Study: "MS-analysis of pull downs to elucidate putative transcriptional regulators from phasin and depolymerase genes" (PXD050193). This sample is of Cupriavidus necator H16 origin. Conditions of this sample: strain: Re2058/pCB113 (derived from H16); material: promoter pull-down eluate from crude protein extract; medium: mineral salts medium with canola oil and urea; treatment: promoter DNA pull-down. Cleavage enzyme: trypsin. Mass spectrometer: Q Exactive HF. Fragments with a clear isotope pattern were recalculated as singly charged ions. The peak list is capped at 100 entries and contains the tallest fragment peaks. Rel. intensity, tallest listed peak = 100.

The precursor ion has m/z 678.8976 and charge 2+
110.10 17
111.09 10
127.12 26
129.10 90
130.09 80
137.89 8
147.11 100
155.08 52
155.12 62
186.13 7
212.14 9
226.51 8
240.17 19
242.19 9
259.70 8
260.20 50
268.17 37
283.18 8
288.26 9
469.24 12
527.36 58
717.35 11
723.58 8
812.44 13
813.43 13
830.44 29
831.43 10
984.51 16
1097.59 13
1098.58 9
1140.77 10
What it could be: {"[Delta:H(2)C(2)]-KGAGEFTLPGLLK": "55%", "none of these": "45%"}
Measured neutral mass: 1355.781 Da
Fragment annotation: y1 +K (147.11), y2 +L (260.20), y5 +PGL (527.36), b1 +[Delta:H(2)C(2)]-K (155.12), b2 +G (212.14), b3 +A (283.18), b5 +GE (469.24), b7 +FT (717.35), b8 +L (830.44), b10 +PG (984.51), b11 +L (1097.59), y1-H2O (129.10), y1-NH3 (130.09), y2-H2O (242.19), a1 (127.12), int. PG (155.08), int. LPG (268.17)